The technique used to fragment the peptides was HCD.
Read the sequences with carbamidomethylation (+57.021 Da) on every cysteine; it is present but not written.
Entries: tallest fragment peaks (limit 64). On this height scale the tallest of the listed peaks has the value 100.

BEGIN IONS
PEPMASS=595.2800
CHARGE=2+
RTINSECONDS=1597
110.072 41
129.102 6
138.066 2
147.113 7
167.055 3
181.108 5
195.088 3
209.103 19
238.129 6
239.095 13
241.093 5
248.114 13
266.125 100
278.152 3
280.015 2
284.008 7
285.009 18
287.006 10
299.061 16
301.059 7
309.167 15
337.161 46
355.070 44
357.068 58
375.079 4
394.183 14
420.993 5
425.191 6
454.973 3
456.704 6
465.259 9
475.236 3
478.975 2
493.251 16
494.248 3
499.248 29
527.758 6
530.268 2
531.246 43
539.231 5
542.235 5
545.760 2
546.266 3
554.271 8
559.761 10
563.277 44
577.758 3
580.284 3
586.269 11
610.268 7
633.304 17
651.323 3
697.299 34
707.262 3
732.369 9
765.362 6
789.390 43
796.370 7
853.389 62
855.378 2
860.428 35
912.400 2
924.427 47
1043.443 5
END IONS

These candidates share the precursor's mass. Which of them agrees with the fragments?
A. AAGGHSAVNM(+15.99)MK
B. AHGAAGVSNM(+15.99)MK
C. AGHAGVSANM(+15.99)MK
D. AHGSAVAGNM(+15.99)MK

Answer C: AGHAGVSANM(+15.99)MK. The b and y ions that match come to 12 for A, 15 for B, 21 for C and 13 for D.

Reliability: fairly high
Fragment annotation: 266.125 = b3, 853.389 = y8, 924.427 = y9, 337.161 = b4, 563.277 = precursor-CH4SO 2+, 531.246 = y10 2+, 789.390 = y8-CH4SO, 110.072 = imm(H), 860.428 = y9-CH4SO, 697.299 = y6, 499.248 = y10-CH4SO 2+, 209.103 = int. HA, 633.304 = b8-H2O, 493.251 = b6, 309.167 = a4, 394.183 = b5, 248.114 = b3-H2O, 586.269 = precursor-H2O 2+, 559.761 = y11 2+, 465.259 = a6, 732.369 = y7-CH4SO, 796.370 = y7, 147.113 = y1, 610.268 = y5, 238.129 = a3, 129.102 = y1-H2O, 456.704 = b10 2+, 425.191 = y3, 765.362 = b9, 527.758 = y11-CH4SO 2+, 1043.443 = b11, 539.231 = y4, 181.108 = int. HA-CO, 195.088 = int. GH, 475.236 = b6-H2O, 651.323 = b8, 546.266 = y5-CH4SO, 580.284 = b7, 278.152 = y2, 912.400 = b10